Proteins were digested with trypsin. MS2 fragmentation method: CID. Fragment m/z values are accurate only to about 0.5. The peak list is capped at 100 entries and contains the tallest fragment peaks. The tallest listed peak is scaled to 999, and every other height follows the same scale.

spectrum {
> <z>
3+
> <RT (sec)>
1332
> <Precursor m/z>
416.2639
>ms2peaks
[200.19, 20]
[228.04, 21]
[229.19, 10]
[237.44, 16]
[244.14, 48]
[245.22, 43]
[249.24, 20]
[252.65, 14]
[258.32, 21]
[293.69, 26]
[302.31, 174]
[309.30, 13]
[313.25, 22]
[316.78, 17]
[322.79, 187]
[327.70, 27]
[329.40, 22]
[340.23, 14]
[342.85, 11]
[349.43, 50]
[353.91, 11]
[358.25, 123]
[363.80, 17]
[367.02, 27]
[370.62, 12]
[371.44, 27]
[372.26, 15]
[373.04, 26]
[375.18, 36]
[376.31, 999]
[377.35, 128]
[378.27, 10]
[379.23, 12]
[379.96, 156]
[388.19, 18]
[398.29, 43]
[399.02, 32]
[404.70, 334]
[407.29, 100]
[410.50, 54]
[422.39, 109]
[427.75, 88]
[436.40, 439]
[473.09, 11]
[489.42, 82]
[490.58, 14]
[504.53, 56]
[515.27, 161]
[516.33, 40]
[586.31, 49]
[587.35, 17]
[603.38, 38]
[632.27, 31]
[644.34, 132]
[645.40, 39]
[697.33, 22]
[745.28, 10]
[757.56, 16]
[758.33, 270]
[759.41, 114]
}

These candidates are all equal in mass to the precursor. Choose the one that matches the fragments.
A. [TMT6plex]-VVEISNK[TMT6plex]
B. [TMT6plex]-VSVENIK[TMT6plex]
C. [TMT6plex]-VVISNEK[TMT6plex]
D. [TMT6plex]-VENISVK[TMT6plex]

B
Tally of matched b and y ions: 6 for A, 10 for B, 4 for C and 2 for D.

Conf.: 95%
Identified fragments: y3^2+ 302.31, b4^2+ 322.79, y1-18 or y4-17^2+ 358.25, y1 376.31, y1 13C 377.35, b5^2+ 379.96, b2-18 398.29, y5-18^2+ 407.29, b6^2+ 436.40, y2 489.42, y2 13C 490.58, b3 515.27, b3 13C 516.33, y3-17 586.31, y3-17 13C 587.35, y3 603.38, b4 644.34, b4 13C 645.40, b5 758.33, b5 13C 759.41